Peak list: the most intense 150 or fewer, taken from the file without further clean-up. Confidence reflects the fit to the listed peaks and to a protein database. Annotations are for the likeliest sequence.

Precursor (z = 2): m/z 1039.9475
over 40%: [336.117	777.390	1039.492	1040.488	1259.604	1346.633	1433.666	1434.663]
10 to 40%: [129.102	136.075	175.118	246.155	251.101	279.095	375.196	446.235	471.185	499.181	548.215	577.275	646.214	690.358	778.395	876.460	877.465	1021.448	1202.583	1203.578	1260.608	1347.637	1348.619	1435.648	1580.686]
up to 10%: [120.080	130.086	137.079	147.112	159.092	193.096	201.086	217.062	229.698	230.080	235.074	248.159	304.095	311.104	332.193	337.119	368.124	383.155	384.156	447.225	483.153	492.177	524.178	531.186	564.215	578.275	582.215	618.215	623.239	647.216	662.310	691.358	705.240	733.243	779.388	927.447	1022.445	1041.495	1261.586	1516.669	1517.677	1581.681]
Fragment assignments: 777.390 -> y7, 1433.666 -> y13, 1259.604 -> y11, 336.117 -> b3, 1346.633 -> y12, 1434.663 -> y13 iso1, 876.460 -> y8, 136.075 -> Imm-Y, 1260.608 -> y11 iso1, 577.275 -> y5, 446.235 -> y4, 778.395 -> y7 iso1, 246.155 -> y2, 1347.637 -> y12 iso1, 1202.583 -> y10, 175.118 -> y1, 279.095 -> b2, 251.101 -> a2, 375.196 -> y3, 499.181 -> b4, 877.465 -> y8 iso1, 1580.686 -> y14, 471.185 -> a4, 690.358 -> y6, 646.214 -> b5, 1203.578 -> y10 iso1, 1581.681 -> y14 iso1, 368.124 -> int(GYM[Oxidation]), 691.358 -> y6 iso1, 337.119 -> b3 iso1, 578.275 -> y5 iso1, 235.074 -> int(M[Oxidation]S), 647.216 -> b5 iso1, 311.104 -> int(YM[Oxidation]), 137.079 -> Imm-Y iso1, 733.243 -> b6, 217.062 -> int(M[Oxidation]S-H2O), 384.156 -> int(YGY), 531.186 -> int(YGYM[Oxidation]), 582.215 -> b5-CH4SO, 201.086 -> int(AE)
First choice: DYGYM[Oxidation]SSGYYVSLMAEAR (confidence 99%)
PTMs: oxidation on M5
Precursor mass error: +2.1 ppm
Stretches of unproven order: D1-Y2

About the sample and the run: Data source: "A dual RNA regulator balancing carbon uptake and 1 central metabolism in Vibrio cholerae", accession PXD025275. The sample under study is from Vibrio cholerae O1 biovar El Tor str. N16961. Conditions of this sample: material: cell lysate immunoprecipitate; genotype: wild type with SPA-tagged vcdP over-expression plasmid; treatment: anti-FLAG pull-down; medium: LB; time: mid-log phase. Proteins were cut into peptides with trypsin. Fragmentation by HCD; spectra measured on Q Exactive Plus.